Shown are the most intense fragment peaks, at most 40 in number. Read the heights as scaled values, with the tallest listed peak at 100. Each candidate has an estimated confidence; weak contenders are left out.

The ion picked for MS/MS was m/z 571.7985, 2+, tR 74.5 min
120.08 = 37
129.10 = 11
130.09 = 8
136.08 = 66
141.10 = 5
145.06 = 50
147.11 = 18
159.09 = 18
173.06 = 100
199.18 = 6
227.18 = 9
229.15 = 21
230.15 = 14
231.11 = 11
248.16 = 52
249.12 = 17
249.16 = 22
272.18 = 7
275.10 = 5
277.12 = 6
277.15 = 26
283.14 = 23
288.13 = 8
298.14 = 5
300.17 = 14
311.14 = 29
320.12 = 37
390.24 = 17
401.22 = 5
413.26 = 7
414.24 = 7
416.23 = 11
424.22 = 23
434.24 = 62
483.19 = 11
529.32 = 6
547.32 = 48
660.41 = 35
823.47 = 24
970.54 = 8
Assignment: (carb)-EFYILWTK - near certain, 99%
Molecular formula: C57H79N11O14
Error: +1.4 ppm
Intensity explained: 91%
Bonds covered: 7 of 7
Protein match: Calpain-2 catalytic subunit (CAPN2, P17655)
Residues: 596-603
Organism: Homo sapiens
Precursor neutral mass: 1141.582 Da
Order not shown by the fragments: none
Ion assignments: 120.08 imm(F), 129.10 y1-H2O, 130.09 y1-NH3, 136.08 imm(Y), 145.06 a1, 147.11 y1, 159.09 imm(W), 173.06 b1, 199.18 internal-IL-CO, 227.18 internal-IL, 230.15 y2-H2O, 248.16 y2, 249.16 internal-YI-CO, 272.18 internal-LW-CO, 277.15 internal-YI, 283.14 internal-FY-CO, 288.13 internal-WT, 300.17 internal-LW, 311.14 internal-FY, 320.12 b2, 390.24 internal-YIL, 401.22 internal-LWT, 413.26 internal-ILW, 416.23 y3-H2O, 424.22 internal-FYI, 434.24 y3, 483.19 b3, 529.32 y4-H2O, 547.32 y4, 660.41 y5, 823.47 y6, 970.54 y7

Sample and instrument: Derived from Homo sapiens. Sample details: clinical group: histologically normal; time: adult; material: monocytes; extract: basic reversed-phase peptide fractionation; method: basic reversed-phase fractionation, LTQ Orbitrap Elite; fraction: 02. The peptides result from digestion with trypsin. Peptides were fragmented with HCD.